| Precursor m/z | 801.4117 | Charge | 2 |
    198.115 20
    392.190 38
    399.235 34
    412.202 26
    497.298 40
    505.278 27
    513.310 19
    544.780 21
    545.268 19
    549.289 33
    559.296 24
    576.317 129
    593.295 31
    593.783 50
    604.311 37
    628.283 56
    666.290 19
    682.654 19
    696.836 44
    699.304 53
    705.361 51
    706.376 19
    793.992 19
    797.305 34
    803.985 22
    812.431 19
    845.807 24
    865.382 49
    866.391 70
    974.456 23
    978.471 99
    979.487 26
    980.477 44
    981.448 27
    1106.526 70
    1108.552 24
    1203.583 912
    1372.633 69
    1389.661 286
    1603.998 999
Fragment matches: [(392.190, "y3"), (505.278, "y4"), (576.317, "y5"), (705.361, "y6"), (865.382, "y7"), (978.471, "y8"), (1106.526, "y9"), (1203.583, "y10"), (1389.661, "y11"), (399.235, "b3"), (559.296, "y5-NH3"), (593.295, "y10-H2O++"), (593.783, "y10-NH3++"), (1372.633, "y11-NH3")]
Likeliest peptide: VLWPQLC(+57.02)EALNMK (0.99)
Modified residues: carbamidomethylation on C7; Calculated mass: 1600.8106 Da; Matched intensity: 52%; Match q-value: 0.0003; Residues the ladder does not order: V1-L2, N11-K13

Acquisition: The sample derives from Mus musculus. The sample: material: sperm from caudal epididymis; time: 8 weeks old; multiplexed genotypes: Tmem232 knockout and wild type. Digest: trypsin. The mass spectrometer was timsTOF Pro. The peak lists were processed by MaxQuant, which moves fragments of known charge to their 1+ m/z.